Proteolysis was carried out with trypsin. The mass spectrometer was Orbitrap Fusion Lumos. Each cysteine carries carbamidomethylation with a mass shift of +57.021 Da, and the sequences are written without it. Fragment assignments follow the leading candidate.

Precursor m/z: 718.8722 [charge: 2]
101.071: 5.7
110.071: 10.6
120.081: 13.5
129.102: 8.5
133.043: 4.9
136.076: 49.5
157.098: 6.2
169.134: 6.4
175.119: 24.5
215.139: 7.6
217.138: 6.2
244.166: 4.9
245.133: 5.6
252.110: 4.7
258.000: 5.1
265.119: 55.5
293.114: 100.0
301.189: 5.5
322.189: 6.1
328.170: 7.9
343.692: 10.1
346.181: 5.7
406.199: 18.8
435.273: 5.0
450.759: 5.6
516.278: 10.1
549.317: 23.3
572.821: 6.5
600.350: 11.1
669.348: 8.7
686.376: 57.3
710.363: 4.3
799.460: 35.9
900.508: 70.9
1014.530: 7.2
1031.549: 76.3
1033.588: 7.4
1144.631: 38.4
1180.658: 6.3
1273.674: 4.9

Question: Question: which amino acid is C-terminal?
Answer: R (arginine).

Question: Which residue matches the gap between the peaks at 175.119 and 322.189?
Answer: A gap of 147.070 fits phenylalanine (F), residue mass 147.068.

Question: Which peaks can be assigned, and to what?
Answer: b2 (293.114) | y8 (1031.549) | y7 (900.508) | y5 (686.376) | a2 (265.119) | imm. Y (136.076) | y9 (1144.631) | y6 (799.460) | y1 (175.119) | y4 (549.317) | b3 (406.199) | imm. F (120.081) | imm. H (110.071) | y5++ (343.692) | y8++ (516.278) | y5-NH3 (669.348) | internal IMT-H2O (328.170) | internal TI (215.139) | y8-NH3 (1014.530) | y9++ (572.821) | internal IM-CO (217.138) | y2 (322.189) | internal IMT (346.181) | internal IM (245.133) | y7++ (450.759) | y3 (435.273) | y10 (1273.674) | internal HN (252.110) | precursor-NH3++ (710.363)

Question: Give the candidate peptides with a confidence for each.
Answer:
1) YEIMTIHNLFR | 99%